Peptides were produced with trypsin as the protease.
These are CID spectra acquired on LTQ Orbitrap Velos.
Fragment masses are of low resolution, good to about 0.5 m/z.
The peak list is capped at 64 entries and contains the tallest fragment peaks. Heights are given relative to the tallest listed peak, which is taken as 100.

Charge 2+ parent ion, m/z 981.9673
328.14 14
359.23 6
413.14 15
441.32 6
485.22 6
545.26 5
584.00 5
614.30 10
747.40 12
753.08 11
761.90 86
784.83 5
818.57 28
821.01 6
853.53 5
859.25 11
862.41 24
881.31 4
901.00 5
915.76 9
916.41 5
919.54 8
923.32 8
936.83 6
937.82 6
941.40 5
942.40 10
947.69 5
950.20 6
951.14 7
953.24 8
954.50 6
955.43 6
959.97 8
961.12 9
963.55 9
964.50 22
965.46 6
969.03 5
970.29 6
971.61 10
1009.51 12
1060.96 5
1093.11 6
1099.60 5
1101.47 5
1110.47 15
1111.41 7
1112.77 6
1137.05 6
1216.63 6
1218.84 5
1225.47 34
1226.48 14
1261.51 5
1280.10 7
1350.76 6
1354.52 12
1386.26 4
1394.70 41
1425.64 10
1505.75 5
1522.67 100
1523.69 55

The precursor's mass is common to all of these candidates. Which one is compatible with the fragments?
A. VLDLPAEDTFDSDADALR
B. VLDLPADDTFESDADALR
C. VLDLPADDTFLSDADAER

(A)
The b and y ion matches total 18 for A, 11 for B and 7 for C.

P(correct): 0.99
Matched peaks: 328.14 -> b3, 359.23 -> y3, 413.14 -> a4, 441.32 -> b4, 545.26 -> y5, 747.40 -> y7, 753.08 -> y14-H2O^2, 761.90 -> y14^2, 818.57 -> y15^2, 853.53 -> b8, 862.41 -> y8, 954.50 -> b9, 1009.51 -> y9, 1101.47 -> b10, 1110.47 -> y10, 1111.41 -> y10 isotope, 1216.63 -> b11, 1225.47 -> y11, 1226.48 -> y11 isotope, 1354.52 -> y12, 1425.64 -> y13, 1522.67 -> y14, 1523.69 -> y14 isotope